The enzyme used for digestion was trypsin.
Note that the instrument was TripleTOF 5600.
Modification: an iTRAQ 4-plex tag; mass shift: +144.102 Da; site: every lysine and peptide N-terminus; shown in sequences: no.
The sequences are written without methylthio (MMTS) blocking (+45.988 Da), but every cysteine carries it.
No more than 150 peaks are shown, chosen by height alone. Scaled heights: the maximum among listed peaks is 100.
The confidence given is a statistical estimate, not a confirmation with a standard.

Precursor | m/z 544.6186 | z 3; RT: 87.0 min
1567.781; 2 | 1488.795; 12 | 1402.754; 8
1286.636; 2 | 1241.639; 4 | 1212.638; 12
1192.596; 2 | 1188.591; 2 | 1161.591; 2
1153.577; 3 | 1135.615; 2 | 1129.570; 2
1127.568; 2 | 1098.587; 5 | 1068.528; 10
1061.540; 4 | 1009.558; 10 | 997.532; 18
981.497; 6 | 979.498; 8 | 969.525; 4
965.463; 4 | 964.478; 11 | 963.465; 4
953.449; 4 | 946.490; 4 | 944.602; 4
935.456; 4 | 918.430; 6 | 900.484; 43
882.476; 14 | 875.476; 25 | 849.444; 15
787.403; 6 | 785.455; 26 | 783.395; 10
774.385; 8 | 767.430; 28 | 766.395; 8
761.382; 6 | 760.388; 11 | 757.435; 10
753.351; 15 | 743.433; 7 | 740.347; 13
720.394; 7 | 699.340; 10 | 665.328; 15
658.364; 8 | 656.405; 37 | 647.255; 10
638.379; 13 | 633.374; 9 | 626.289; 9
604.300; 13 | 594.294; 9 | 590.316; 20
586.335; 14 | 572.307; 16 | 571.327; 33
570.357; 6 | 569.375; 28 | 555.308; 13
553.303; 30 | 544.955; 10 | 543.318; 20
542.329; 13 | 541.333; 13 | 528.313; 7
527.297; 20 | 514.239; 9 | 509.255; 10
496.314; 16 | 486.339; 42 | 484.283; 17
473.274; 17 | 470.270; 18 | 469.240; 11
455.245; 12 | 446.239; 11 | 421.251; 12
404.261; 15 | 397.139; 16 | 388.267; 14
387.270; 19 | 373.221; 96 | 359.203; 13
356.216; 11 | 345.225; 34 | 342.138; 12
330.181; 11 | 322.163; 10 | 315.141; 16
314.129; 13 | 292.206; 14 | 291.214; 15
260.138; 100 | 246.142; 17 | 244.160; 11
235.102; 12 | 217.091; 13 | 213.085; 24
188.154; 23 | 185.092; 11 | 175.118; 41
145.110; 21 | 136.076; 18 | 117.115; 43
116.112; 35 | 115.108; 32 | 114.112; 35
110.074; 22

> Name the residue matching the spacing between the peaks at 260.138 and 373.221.
A gap of 113.083 fits leucine or isoleucine (L/I), residue mass 113.084.

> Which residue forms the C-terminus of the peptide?
Residue: arginine (R).

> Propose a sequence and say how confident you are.
DIPTPDESM[Oxidation]VVIR (prob. 0.99)

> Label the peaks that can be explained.
260.138: b1; 373.221: b2; 117.115: tag reporter; 486.339: y4; 175.118: y1; 656.405: y6-CH4SO; 116.112: tag reporter; 114.112: tag reporter; 345.225: a2; 571.327: b4; 115.108: tag reporter; 553.303: b4-H2O; 569.375: y5-CH4SO; 785.455: y7-CH4SO; 145.110: whole tag; 387.270: y3; 997.532: y9-CH4SO; 470.270: b3; 849.444: y7; 964.478: y8; 783.395: b6; 633.374: y5; 720.394: y6; 1061.540: y9; 1241.639: y11-H2O

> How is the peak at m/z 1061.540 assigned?
It is y9 at m/z 1061.540: the last 9 residues (PDESMVVIR), charge 1+.

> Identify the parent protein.
Phosphoribulokinase (DN052_05595, A0A2W1KUC0), residues 221 to 233; number of other genes with the same peptide: 1.

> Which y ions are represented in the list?
y1, y3, y4, y5, y6, y7, y8 and y9.

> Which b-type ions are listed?
b1, b2, b3, b4 and b6.